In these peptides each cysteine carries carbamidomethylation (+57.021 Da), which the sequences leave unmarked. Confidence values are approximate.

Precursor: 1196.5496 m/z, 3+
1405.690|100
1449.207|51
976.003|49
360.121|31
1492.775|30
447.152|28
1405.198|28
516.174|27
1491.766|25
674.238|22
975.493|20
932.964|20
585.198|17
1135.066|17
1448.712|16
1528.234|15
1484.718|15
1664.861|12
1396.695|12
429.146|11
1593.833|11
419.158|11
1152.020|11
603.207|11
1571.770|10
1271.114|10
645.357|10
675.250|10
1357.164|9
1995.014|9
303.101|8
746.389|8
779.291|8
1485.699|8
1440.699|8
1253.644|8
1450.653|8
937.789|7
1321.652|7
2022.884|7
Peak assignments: 1449.207 (y28++ M+1), 360.121 (b3+), 1492.775 (y13+ M+1), 447.152 (b4+), 1405.198 (y27++), 516.174 (b5-H2O+), 1491.766 (y13+), 674.238 (b7-H2O+), 1448.712 (y28++), 1396.695 (y27-NH3++), 429.146 (b4-H2O+), 419.158 (a4+), 603.207 (b6-H2O+), 645.357 (y5+), 303.101 (b2+), 746.389 (y13++), 779.291 (b8+)
Putative IDs: {"[+42.0106]-MEGSSSASPATSADTATAMQATPAALEHLDQEQIK": "uncertain, 60%", "something else": "uncertain, 40%"}
Precursor neutral mass: 3586.627 Da

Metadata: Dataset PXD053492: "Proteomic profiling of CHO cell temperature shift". The biological material was derived from Cricetulus griseus. Sample details: strain: CHO-K1 (monoclonal antibody producing); material: cells; medium: SFM-II; treatment: temperature shift to 31 °C. Proteins were digested with trypsin. Fragmentation by HCD; spectra measured on Orbitrap Eclipse.